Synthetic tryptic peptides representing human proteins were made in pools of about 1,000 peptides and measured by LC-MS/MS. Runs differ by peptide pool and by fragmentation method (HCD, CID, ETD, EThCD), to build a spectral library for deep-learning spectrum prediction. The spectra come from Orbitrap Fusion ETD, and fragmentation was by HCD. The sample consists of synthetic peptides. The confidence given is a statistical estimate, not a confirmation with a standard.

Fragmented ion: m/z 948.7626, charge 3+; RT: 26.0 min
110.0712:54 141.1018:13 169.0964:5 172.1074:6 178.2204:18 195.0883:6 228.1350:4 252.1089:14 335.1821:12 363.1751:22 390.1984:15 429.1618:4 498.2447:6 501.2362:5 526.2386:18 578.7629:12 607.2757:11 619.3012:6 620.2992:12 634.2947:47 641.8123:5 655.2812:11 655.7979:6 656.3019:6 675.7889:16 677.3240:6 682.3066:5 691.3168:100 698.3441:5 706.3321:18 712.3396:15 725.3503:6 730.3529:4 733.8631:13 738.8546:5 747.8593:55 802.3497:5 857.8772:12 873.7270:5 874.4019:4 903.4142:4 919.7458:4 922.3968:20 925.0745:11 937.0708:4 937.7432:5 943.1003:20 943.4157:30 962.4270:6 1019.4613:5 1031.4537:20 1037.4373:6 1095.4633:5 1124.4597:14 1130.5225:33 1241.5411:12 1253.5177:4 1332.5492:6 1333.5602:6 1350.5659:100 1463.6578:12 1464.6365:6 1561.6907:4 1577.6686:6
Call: APGHYEFTQVHNLPESDSESTQNEK
Certainty: 0.99
Mods: none
Molecular formula: C121H178N34O46
Monoisotopic mass: 2843.2634 Da
Precursor mass error: +0.9 ppm
Explained intensity: 79%
Bond coverage: 19 of 24
Measured neutral mass: 2843.266 Da
Fragment annotation: imm(H) (110.07); a2 (141.10); b2 (169.10); internal-GH (195.09); internal-QV (228.14); internal-HN (252.11); a4 (335.18); b4 (363.18); y3 (390.20); internal-PESD (429.16); a5 (498.24); y4-NH3 (501.24); b5 (526.24); y5 (619.30); b11++ (634.29); b6 (655.28); y12++ (675.79); b12-H2O++ (682.31); b12++ (691.32); y6 (706.33); b13-H2O++ (738.85); b13++ (747.86); b7 (802.35); y15++ (857.88); y22+++ (873.73); y8 (922.40); y24+++ (925.07); precursor-NH3+++ (943.10); y17-H2O++ (962.43); b9 (1031.45); y9 (1037.44); y10 (1124.46); b10 (1130.52); y21++ (1241.54); y11 (1253.52); y12-H2O (1332.55); y12-H2O iso1 (1333.56); y12 (1350.57); y13 (1463.66); y14 (1577.67)